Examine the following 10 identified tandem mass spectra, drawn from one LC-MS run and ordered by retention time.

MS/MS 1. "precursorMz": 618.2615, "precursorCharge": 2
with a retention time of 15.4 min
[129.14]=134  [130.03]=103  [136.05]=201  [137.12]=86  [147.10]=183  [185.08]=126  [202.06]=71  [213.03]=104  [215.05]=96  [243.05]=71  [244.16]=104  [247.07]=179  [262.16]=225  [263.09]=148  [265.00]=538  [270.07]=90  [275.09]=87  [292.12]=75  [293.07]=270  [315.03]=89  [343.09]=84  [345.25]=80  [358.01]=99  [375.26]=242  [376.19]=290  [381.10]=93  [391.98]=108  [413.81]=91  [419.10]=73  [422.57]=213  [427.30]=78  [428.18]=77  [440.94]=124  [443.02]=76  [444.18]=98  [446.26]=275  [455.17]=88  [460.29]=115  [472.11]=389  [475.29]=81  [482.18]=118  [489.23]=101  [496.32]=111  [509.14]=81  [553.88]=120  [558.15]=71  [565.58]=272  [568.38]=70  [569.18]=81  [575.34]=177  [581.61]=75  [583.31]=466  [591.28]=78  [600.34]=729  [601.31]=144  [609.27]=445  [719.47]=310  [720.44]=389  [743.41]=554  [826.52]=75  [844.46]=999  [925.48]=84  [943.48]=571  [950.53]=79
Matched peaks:
844.46	y6
943.48	y7
743.41	y5
265.00	a2
583.31	y4
609.27	precursor-H2O++
472.11	y7++
446.26	y3
293.07	b2
136.05	Imm-Y
185.08	y1
553.88	y8++
391.98	b3
275.09	b2-H2O
925.48	y7-H2O
475.29	b4-H2O
345.25	y2
826.52	y6-H2O
292.12	y4++
Proposed peptides:
  EYVTC(+57.02)HTC(+57.02)R(+10.01): 0.99
Modifications: carbamidomethylation on C5, carbamidomethylation on C8 and a heavy SILAC label on R9

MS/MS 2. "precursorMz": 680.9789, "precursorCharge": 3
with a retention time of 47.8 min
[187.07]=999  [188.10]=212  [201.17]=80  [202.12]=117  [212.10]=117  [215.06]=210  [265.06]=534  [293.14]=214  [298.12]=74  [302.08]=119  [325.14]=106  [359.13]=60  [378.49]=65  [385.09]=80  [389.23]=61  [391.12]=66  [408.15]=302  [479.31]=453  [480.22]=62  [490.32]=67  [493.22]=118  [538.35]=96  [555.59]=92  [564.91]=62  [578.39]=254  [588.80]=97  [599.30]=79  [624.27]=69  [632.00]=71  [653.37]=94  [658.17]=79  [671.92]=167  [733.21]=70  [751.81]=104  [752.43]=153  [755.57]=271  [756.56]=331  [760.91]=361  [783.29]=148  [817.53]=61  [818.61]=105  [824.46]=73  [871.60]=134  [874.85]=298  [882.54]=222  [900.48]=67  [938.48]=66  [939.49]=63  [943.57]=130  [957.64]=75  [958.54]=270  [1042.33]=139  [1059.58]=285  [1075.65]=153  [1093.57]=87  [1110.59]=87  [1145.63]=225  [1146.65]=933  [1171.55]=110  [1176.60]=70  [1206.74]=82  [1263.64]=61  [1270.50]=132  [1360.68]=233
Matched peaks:
265.06	a2
479.31	y4
760.91	y13++
408.15	b3
874.85	y15++
578.39	y5
1360.68	y12
293.14	b2
671.92	y12-H2O++
1075.65	y9
493.22	a4
751.81	y13-H2O++
588.80	y10++
538.35	y9++
824.46	y7
1176.60	y10
938.48	y8
391.12	b3-NH3
480.22	y4 M+1
817.53	y14++
1263.64	y11
Proposed peptides:
  YEDIC(+57.02)PSTHNMDVPNIK(+8.01): 0.99
Modifications: carbamidomethylation on C5 and a heavy SILAC label on K17

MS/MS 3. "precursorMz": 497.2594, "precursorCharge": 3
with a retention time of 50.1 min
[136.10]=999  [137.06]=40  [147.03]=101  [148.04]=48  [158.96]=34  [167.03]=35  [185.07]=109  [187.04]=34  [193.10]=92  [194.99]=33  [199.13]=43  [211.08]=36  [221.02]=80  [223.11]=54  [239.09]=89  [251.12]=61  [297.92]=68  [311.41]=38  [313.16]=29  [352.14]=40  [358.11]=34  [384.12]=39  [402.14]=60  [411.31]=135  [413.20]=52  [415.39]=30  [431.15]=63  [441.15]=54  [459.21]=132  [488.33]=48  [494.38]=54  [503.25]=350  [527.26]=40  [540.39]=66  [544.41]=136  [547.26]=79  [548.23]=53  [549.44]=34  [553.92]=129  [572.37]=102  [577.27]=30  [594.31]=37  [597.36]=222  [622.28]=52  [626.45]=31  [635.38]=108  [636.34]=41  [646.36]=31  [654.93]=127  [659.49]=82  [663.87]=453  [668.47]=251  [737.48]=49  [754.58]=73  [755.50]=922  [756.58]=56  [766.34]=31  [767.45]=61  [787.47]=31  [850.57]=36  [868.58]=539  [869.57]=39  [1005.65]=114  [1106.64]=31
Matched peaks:
136.10	Imm-Y
755.50	y7
868.58	y8
663.87	y12++
503.25	y9++
668.47	y6
597.36	y5
411.31	y3
553.92	y10++
654.93	y12-H2O++
1005.65	y9
185.07	y1
635.38	y11++
193.10	a2
221.02	b2
756.58	y7 M+1
622.28	b5
737.48	y7-H2O
384.12	b3
869.57	y8 M+1
594.31	a5
850.57	y8-H2O
1106.64	y10
Proposed peptides:
  YGYTHLSAGELLR(+10.01): 0.99
Modifications: a heavy SILAC label on R13

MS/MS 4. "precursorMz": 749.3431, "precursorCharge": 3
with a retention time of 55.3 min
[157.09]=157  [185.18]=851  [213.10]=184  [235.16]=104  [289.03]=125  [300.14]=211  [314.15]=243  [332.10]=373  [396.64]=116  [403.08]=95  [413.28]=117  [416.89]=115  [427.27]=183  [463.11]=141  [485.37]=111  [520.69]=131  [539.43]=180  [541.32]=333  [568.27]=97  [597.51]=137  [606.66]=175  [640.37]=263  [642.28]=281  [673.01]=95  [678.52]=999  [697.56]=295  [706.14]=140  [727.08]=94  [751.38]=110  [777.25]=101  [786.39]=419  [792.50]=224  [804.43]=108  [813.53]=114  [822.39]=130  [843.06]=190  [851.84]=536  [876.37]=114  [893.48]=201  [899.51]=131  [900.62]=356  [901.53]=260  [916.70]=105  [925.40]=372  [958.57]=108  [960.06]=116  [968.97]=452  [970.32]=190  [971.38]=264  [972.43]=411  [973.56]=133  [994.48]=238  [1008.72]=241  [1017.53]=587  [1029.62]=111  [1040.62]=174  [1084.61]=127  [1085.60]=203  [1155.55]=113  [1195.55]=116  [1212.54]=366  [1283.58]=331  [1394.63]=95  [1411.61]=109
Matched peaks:
678.52	y7
185.18	a2
1017.53	y19++
851.84	y16++
968.97	y18++
786.39	y15++
925.40	y17++
1212.54	y12
541.32	y6
1283.58	y13
642.28	y13++
792.50	y8
893.48	y9
843.06	y16-H2O++
213.10	b2
427.27	y5
1040.62	y10
520.69	y10++
960.06	y18-H2O++
1195.55	y12-NH3
1155.55	y11
1411.61	y14
1394.63	y14-NH3
Proposed peptides:
  VIPSFMC(+57.02)QAGDFTNHNGTGGK(+8.01): 0.99
Modifications: carbamidomethylation on C7 and a heavy SILAC label on K21

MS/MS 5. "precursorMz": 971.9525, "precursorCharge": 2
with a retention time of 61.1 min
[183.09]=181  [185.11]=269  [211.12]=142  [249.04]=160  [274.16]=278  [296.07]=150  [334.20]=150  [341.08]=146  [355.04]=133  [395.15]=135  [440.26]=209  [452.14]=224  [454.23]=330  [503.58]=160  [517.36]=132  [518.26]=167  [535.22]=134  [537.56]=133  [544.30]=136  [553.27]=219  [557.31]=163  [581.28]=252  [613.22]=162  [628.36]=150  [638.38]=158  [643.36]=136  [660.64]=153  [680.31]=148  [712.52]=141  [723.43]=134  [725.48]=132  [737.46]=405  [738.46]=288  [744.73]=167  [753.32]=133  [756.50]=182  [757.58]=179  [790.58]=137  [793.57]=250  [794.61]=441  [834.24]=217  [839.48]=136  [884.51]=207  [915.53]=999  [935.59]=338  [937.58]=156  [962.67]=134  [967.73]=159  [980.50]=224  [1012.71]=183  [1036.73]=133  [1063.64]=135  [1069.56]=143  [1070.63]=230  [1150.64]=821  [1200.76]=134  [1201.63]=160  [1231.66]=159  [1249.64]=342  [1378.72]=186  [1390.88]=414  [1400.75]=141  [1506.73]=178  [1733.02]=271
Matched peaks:
915.53	y15++
1150.64	y10
1249.64	y11
935.59	y8
454.23	y4-H2O
274.16	b2
185.11	y1
980.50	a8
1378.72	y12
1506.73	y13
1231.66	y11-H2O
628.36	y6
1063.64	y9
Proposed peptides:
  IC(+57.02)YQEVSQC(+57.02)FGVLSSR(+10.01): 0.99
Modifications: carbamidomethylation on C2, carbamidomethylation on C9 and a heavy SILAC label on R16

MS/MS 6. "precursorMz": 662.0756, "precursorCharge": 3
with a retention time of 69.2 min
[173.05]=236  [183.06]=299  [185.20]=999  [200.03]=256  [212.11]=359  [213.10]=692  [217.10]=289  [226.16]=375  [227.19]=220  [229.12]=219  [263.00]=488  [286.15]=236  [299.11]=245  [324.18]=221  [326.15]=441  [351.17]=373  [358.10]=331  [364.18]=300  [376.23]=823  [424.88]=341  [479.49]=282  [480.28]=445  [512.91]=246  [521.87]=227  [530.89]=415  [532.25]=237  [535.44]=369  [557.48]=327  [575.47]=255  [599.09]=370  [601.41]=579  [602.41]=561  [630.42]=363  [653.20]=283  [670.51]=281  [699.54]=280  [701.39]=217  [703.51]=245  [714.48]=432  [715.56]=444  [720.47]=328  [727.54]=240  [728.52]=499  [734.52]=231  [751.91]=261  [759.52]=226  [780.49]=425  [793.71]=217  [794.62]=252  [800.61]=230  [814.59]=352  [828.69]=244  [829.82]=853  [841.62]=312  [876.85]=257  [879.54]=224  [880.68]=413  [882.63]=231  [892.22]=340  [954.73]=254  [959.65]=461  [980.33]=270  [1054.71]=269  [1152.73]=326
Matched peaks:
185.20	a2
829.82	y16++
213.10	b2
728.52	y7
326.15	b3
780.49	y15++
535.44	y5
212.11	y2
841.62	y8
751.91	y14++
954.73	y9
Proposed peptides:
  VLLVGADNFTLLGK(+8.01)PLLGK(+8.01): 0.99
Modifications: a heavy SILAC label on K14 and a heavy SILAC label on K19

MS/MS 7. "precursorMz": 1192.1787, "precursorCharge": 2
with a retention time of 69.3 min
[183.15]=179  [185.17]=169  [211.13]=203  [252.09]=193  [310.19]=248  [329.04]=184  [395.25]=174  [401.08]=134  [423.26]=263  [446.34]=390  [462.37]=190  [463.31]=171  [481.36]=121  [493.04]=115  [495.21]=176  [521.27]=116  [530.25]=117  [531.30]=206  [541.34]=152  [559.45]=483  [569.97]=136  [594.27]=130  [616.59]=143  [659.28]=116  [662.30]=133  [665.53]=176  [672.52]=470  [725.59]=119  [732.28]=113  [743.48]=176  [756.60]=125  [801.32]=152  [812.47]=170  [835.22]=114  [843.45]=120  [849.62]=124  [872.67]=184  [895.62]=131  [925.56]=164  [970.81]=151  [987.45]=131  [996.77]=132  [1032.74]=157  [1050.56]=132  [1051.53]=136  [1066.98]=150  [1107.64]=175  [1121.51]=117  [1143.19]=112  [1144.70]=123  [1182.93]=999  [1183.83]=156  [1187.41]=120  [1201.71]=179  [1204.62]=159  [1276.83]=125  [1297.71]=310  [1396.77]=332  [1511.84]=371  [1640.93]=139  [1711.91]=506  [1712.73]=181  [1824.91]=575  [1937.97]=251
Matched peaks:
1824.91	y17
1711.91	y16
559.45	b5
672.52	b6
446.34	b4
1511.84	y14
1396.77	y13
1297.71	y12
1937.97	y18
872.67	b8
1712.73	y16 M+1
1201.71	b11
743.48	b7
1107.64	y10-H2O
395.25	y3-NH3
812.47	y7
185.17	y1
925.56	y8
541.34	b5-H2O
1640.93	y15 or b16-H2O
996.77	y9
756.60	y14++
725.59	b7-H2O or y6
Proposed peptides:
  K(+8.01)PLVIIAEDVDGEALSTLVLNR(+10.01): 0.99
Modifications: a heavy SILAC label on K1 and a heavy SILAC label on R22

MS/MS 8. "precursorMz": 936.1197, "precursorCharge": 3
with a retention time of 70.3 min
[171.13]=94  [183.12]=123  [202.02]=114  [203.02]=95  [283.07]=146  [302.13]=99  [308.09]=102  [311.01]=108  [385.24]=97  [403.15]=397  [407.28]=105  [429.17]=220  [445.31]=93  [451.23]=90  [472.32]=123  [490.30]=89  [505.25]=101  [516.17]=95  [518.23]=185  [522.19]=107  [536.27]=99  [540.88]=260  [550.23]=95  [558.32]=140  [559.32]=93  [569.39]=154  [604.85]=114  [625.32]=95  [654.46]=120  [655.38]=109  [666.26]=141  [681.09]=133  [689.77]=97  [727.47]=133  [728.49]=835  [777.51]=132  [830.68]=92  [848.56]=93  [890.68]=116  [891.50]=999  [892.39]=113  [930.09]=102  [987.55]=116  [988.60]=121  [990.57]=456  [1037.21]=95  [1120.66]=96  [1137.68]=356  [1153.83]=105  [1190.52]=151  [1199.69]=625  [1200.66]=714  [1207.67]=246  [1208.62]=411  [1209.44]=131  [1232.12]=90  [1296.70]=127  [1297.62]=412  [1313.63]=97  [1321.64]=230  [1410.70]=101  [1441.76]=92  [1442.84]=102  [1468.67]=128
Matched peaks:
891.50	y7
728.49	y6
990.57	y8
1297.62	y10
1208.62	b14
403.15	y3
1137.68	y9
518.23	y4
569.39	b13++ or y9++
283.07	a2
666.26	b6
1209.44	b14 M+1
890.68	y16-H2O++
604.85	b14++
892.39	y7 M+1
311.01	b2
1410.70	y11
536.27	b5-NH3
385.24	y3-H2O
Proposed peptides:
  YFAGNLASGGAAGATSLC(+57.02)FVYPLDFAR(+10.01): 0.90
Modifications: carbamidomethylation on C18 and a heavy SILAC label on R27

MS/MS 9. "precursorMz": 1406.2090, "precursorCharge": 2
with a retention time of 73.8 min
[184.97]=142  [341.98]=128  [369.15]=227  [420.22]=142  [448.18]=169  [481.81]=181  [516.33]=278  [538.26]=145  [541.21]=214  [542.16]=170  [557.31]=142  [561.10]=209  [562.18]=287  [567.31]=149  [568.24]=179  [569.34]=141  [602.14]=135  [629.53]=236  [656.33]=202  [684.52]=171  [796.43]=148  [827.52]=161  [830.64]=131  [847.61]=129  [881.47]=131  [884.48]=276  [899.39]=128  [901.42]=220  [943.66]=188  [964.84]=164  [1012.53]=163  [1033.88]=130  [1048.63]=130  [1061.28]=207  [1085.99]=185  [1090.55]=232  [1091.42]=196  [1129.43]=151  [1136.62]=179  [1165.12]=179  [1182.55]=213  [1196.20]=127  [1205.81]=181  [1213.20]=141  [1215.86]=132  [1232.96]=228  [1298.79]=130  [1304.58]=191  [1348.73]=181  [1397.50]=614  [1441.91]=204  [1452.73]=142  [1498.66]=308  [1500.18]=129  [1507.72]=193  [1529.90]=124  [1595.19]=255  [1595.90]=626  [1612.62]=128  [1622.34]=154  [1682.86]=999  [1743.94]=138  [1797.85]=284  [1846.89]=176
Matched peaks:
1682.86	y16
1595.90	y15
1397.50	precursor-H2O++
1498.66	y14
1797.85	y17
884.48	b9-NH3
1090.55	y10
369.15	y3
901.42	b9
541.21	y5
1182.55	y22++
561.10	b6
1441.91	y13
656.33	b7-H2O
1091.42	y10 M+1
1507.72	b15
1304.58	y12
943.66	y9
1205.81	y11
1348.73	y26++
448.18	b5
1012.53	y19++
1129.43	b11
184.97	y1
420.22	a5
899.39	y17++
Proposed peptides:
  DGAGFLINLIDSPGHVDFSSEVTAALR(+10.01): 0.99
Modifications: a heavy SILAC label on R27

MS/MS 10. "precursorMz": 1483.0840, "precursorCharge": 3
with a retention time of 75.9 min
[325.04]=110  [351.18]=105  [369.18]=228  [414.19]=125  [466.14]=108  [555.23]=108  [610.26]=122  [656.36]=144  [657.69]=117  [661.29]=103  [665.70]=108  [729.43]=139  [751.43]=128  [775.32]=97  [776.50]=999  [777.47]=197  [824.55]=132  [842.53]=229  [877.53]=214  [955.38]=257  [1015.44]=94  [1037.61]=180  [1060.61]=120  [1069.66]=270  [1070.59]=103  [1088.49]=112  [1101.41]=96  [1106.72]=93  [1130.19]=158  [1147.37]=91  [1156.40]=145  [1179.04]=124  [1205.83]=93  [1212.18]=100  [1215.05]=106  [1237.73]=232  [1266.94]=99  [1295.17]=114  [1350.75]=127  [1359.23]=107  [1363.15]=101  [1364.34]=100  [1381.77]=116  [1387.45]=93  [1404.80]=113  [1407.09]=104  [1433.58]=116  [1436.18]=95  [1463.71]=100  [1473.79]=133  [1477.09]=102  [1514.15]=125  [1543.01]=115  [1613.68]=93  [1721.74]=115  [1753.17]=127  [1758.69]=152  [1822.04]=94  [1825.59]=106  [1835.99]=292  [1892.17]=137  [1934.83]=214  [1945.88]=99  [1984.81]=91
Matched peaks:
776.50	y7
1835.99	y17
1069.66	b9
1237.73	y11
842.53	b7
369.18	y3
877.53	y8
777.47	y7 M+1
729.43	b6
824.55	b7-H2O
1350.75	y12
351.18	y3-H2O
1070.59	b9 M+1
1477.09	precursor-H2O+++
1463.71	y13
1436.18	b26++
Proposed peptides:
  THLYTLILNPDNSFEILVDQSVVNSGNLLNDMTPPVNPSR(+10.01): 0.90
Modifications: a heavy SILAC label on R40

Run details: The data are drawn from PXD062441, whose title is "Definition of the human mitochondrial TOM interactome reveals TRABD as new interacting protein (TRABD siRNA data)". In terms of species, the sample is from Homo sapiens. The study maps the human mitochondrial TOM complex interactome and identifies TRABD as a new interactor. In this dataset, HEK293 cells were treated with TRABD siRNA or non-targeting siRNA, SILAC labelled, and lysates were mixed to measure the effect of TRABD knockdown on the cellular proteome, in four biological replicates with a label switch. Sample conditions: strain: HEK293 Flp-In T-REx; material: whole cell lysate; medium: SILAC DMEM high glucose with 10% dialyzed FBS; time: 72 h after siRNA transfection; silac mix: TRABD siRNA versus non-targeting siRNA. Digestion was done with trypsin. Note that the data were acquired on Orbitrap Ascend with HCD fragmentation. Fragments were measured at unit resolution, so match them within 0.5 m/z.